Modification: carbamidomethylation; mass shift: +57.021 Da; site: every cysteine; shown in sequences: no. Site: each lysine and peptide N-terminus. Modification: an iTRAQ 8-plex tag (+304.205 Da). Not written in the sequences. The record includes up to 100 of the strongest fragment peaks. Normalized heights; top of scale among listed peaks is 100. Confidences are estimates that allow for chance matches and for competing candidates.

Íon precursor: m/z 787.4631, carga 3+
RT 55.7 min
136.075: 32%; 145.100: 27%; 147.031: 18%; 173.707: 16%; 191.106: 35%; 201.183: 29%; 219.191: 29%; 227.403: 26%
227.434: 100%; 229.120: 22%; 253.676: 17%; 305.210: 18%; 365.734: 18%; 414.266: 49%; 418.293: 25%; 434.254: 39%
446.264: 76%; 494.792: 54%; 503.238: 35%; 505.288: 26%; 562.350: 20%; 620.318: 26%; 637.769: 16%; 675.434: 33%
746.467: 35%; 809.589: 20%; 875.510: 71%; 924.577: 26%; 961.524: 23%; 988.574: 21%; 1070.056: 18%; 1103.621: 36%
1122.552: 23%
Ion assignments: y(5)²⁺ at 446.264, y(6) +P at 988.574, y(6)²⁺ at 494.792, b(1) +L at 418.293, b(3) +GS at 562.350, b(4) +I at 675.434, b(5) +A at 746.467, b(6) +E at 875.510, b(8) +ID at 1103.621, y(5)-CH4SO²⁺ at 414.266, y(6)-CH4SO at 924.577, intact tag at 305.210
Match: LGSIAEIDLGVPPPVM[+15.9949]K (prob. 99%)
Modified residues: oxidation on M16; Precursor error: +1.2 ppm; Share of listed intensity explained: 44%; Cleavages seen: 8 of 16; Precursor neutral mass: 2359.367 Da; Order taken from the database: G2-S3, I7-D8, L9-V11, P13-K17

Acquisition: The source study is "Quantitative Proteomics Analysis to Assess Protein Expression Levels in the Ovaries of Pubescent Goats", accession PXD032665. The sample was sourced from Capra hircus. Conditions of this sample: strain: Anhui white goat; material: ovary; itraq mix: prepubertal and pubertal ovaries. The proteins underwent trypsin digestion. Acquisition instrument: Q Exactive HF.